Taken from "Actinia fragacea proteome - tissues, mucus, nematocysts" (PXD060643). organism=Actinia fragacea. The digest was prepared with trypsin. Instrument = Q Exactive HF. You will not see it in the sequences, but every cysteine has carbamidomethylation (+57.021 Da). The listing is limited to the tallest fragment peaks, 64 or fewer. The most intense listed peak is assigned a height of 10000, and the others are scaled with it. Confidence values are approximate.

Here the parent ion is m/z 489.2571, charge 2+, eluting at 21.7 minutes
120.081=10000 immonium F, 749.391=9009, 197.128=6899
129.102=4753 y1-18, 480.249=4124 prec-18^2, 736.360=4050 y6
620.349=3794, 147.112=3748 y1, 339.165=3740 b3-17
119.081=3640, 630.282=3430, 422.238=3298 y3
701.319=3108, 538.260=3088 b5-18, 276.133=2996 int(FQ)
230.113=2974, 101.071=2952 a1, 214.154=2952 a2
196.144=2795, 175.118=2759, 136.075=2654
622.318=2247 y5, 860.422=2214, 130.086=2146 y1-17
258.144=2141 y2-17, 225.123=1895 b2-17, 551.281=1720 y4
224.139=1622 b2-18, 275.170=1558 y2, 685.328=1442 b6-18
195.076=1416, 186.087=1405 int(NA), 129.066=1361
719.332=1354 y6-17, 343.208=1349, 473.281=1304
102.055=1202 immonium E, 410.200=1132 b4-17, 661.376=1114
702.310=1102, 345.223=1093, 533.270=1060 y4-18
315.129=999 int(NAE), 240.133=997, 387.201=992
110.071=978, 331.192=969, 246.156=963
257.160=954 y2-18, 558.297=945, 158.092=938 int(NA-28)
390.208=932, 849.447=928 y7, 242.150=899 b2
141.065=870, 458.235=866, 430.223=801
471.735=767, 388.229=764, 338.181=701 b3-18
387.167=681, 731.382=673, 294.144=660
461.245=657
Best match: QLNAEFQK
Probability: 99%
Lower-ranked matches: n/a
Modifications: none | Chemical formula: C43H68N12O14 | Mass error: +1.9 ppm | Explained intensity: 52% | Bonds covered: 7 of 7 | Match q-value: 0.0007 | Residues the ladder does not order: none